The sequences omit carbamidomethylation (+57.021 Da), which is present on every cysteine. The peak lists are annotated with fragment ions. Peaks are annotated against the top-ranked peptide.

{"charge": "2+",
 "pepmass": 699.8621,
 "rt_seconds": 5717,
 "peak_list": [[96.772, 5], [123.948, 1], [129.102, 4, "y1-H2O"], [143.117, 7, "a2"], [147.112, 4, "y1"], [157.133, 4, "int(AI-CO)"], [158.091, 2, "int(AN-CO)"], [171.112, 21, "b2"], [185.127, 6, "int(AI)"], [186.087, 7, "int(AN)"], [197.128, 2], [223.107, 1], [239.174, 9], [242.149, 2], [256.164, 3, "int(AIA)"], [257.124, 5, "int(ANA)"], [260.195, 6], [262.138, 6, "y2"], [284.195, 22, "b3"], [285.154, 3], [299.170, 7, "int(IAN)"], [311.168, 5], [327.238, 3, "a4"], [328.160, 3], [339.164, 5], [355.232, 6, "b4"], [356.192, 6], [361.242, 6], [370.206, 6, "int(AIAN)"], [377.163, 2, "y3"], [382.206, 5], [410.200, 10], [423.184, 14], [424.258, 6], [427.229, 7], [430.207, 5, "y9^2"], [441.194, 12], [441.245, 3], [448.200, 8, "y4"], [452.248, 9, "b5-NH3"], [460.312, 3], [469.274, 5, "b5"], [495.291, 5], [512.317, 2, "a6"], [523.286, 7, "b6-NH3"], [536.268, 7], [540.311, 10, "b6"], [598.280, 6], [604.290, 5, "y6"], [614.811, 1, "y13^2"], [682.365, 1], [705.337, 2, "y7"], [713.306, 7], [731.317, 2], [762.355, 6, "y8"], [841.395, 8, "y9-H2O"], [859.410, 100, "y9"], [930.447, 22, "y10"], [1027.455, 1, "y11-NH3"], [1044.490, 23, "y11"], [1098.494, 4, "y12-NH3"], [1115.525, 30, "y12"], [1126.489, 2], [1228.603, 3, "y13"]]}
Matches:
1) VAIANAPGTGVADDK	0.99
PTMs: none | Elemental formula: C59H99N17O22 | Explained intensity: 72% | Bond coverage: 12 of 14 | Observed mass: 1397.710 Da

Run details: Digested with trypsin. Setup: Q Exactive, HCD.